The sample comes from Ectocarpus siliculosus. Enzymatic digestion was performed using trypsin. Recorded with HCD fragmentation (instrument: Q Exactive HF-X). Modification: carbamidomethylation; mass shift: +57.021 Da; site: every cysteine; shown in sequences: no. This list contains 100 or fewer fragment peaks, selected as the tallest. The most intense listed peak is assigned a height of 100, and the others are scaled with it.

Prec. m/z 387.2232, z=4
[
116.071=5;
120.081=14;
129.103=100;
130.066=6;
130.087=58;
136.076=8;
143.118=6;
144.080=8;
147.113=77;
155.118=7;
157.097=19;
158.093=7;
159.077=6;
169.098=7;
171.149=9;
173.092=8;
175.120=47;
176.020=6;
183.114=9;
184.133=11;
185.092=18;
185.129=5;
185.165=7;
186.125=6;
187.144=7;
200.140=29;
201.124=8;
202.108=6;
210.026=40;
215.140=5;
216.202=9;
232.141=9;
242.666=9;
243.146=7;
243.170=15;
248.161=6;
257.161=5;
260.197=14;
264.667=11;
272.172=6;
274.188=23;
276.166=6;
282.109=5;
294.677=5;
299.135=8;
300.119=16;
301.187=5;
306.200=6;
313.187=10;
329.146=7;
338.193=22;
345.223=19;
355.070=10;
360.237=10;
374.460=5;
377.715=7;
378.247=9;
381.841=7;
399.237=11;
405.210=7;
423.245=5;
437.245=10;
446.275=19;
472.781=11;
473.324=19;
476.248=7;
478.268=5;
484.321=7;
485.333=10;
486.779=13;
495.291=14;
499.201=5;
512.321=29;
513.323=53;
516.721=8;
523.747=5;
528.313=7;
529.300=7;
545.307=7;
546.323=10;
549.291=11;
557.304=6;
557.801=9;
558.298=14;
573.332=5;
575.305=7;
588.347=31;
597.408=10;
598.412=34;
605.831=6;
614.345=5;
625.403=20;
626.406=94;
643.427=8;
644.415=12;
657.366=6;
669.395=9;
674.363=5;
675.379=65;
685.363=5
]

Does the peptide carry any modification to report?
No modification to report.

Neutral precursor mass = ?
1544.864 Da = 4 × (m/z − 1.00728).

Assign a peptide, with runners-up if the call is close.
KATLSSREVQTAVR
Confidence: 99%
Lower-ranked matches: none in contention

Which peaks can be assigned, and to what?
158.093 y1-NH3; 175.120 y1; 183.114 b2-NH3; 200.140 b2; 257.161 y2-NH3; 274.188 y2; 294.677 b6 2+; 301.187 b3; 345.223 y3; 437.245 b8 2+; 446.275 y4; 478.268 b9-NH3 2+; 486.779 b9 2+; 557.304 y5-NH3; 557.801 y10-H2O 2+; 558.298 y10-NH3 2+; 614.345 y11-H2O 2+